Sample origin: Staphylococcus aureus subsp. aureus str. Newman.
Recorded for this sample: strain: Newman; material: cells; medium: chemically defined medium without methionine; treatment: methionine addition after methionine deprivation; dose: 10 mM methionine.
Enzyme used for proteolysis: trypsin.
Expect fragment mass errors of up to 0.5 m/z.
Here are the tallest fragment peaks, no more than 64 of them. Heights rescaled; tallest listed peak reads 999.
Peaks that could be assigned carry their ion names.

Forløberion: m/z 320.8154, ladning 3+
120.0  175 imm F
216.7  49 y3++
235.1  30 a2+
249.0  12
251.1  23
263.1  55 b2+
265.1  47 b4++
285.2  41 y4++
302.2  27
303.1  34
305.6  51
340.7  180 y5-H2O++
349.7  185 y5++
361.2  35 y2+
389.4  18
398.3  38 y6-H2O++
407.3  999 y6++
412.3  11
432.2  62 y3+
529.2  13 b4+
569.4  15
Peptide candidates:
- FDEHAWR (near certain)
Modified residues: none
Elemental formula: C44H57N13O12
Error: -0.6 ppm
Bond coverage: 5 of 6
Taxon: Staphylococcus aureus
Neutral mass: 959.424 Da